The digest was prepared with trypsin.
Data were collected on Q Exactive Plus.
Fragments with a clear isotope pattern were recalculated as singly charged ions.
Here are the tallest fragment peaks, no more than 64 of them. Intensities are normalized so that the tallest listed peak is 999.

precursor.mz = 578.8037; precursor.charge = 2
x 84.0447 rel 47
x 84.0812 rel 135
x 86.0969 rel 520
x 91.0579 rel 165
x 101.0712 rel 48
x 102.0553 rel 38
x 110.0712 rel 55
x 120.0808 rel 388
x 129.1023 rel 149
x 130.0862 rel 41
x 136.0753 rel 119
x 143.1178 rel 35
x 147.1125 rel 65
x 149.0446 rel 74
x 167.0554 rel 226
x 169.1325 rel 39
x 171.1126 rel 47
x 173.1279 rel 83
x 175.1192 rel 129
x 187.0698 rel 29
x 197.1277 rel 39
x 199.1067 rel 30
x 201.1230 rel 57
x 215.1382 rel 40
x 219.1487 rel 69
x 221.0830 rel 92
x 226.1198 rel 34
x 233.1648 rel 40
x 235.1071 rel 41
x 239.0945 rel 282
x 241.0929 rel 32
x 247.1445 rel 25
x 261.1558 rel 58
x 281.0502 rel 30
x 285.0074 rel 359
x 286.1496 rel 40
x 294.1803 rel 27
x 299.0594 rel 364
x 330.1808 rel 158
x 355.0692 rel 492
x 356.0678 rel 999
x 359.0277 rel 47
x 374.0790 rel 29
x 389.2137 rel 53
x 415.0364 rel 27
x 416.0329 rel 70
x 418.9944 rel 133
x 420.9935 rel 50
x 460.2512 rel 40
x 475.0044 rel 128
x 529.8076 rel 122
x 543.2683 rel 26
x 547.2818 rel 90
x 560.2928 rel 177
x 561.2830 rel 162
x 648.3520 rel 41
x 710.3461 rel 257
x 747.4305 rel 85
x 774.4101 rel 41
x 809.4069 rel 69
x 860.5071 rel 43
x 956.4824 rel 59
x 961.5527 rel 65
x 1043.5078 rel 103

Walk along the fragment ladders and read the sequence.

Precursor neutral mass is 1155.593 Da (m/z 578.8037, charge state 2+).

Stepping through the y ions from the C-terminus, beginning from water plus a proton (19.018):
y1 147.1125: +128.0947 = K
y2 261.1558: +114.0433 = N
y ion 389.2137: +128.0579 = a gap (could be Q, or A + G, in either order)
y ion 460.2512: +71.0375 = A
y ion 547.2818: +87.0306 = S
y ion 710.3461: +163.0643 = Y
y ion 809.4069: +99.0608 = V
y ion 956.4824: +147.0755 = F
y ion 1043.5078: +87.0254 = S
Beyond the last y ion, up to the whole peptide (MH+): 113.09 = L/I

So far the sequence reads LSFVYSA[128.0579]NK, with masses in place of the unread parts. I and L are not distinguished.

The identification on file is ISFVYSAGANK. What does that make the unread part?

The gap of 128.0579 is GA, calculated 128.059.
Peptide mass: 1155.592 Da (calculated).

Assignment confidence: almost certain
Peak annotations: immonium K-NH3 at 84.0812, immonium L/I at 86.0969, immonium F at 120.0808, y1-H2O at 129.1023, y1-NH3 at 130.0862, immonium Y at 136.0753, y1 at 147.1125, a2 at 173.1279, b2 at 201.1230, y2 at 261.1558, b3-H2O at 330.1808, y4 at 389.2137, y5 at 460.2512, y6 at 547.2818, y7 at 710.3461, y8 at 809.4069, y9 at 956.4824, y10 at 1043.5078